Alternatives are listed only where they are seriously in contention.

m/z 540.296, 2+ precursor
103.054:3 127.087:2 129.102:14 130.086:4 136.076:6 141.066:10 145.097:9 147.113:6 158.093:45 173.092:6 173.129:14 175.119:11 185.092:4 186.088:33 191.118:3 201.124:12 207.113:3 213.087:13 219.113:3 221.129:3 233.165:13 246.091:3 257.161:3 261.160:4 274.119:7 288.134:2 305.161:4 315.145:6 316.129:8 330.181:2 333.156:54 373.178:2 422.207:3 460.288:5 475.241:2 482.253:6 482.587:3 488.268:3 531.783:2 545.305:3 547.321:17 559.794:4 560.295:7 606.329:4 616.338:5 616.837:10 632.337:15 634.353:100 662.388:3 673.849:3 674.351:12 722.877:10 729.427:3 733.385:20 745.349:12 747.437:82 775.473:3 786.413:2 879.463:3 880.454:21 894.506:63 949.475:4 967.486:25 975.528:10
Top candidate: NAFISSSVVR - almost certain
Modifications: none; Elemental formula: C47H78N14O15; Monoisotopic mass: 1078.5771 Da; Explained intensity: 60%; Cleavages seen: 6 of 9; Source protein: Phosphopantetheine adenylyltransferase (coaD, A0AA86ANA9); Precursor neutral mass: 1078.577 Da; Order not fixed by the main ion series: N1-A2, S7-V9
Labelled peaks:
158.093	a2
175.119	y1
186.088	b2
191.118	AF-CO internal
219.113	AF internal
233.165	FI-CO internal
257.161	y2-NH3
261.160	FI internal
305.161	a3
315.145	b3-H2O
316.129	b3-NH3
333.156	b3
460.288	y4
531.783	p-NH3^2
547.321	y5
616.338	y6-H2O
634.353	y6
729.427	y7-H2O
747.437	y7
894.506	y8
Probable second peptide in the scan: ISFTSEQIR [z=2] - b2 201.124, y4 545.305, y5 632.337, y6 733.385, y7 880.454, y8 967.486

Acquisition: Species in the dataset: Sulfurospirillum multivorans and Sulfurospirillum cavolei NBRC 109482. Recorded for this sample: material: cells; extract: crude extract, short SDS gel cleanup. Protease used: trypsin. Fragmentation: HCD; instrument: Orbitrap Fusion.